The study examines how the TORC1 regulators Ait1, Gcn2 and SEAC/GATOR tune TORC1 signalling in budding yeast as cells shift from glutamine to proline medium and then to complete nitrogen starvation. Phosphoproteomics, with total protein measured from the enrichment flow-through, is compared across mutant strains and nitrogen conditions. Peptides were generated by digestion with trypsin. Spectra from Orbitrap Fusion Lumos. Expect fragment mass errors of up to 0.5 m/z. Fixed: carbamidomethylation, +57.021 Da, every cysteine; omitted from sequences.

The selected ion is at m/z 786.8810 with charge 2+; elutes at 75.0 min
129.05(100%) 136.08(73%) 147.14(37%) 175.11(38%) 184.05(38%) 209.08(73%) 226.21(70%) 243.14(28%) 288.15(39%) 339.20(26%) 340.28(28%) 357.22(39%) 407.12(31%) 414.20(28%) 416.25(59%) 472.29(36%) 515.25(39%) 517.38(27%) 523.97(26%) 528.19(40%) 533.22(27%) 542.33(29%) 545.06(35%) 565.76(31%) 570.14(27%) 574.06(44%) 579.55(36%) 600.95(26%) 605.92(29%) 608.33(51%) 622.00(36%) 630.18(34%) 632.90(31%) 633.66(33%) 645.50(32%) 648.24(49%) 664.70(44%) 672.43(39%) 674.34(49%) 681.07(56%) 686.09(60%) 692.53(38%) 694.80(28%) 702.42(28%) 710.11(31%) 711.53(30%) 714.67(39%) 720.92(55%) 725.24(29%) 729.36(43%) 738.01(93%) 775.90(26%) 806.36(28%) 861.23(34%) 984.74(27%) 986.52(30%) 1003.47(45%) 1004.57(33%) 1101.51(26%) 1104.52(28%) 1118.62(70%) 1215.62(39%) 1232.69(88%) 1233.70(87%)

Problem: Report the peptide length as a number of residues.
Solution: Residues: 12.

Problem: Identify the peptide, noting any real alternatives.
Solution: NKNDS(+79.97)ELFELRK
Certainty: 99%

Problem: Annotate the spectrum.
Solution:
129.05,y1-H2O
147.14,y1
226.21,b2-NH3
243.14,b2
339.20,b3-H2O
340.28,b3-NH3
357.22,b3
416.25,y3
472.29,b4
542.33,y8-H2O++
692.53,y5
738.01,precursor-H3PO4++
1003.47,y8-H3PO4
1004.57,y8-H3PO4 M+1
1101.51,y8
1118.62,y9-H3PO4
1232.69,y10-H3PO4

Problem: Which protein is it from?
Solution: Flavin carrier protein 2 (FLC2, P39719), residues 639 to 650.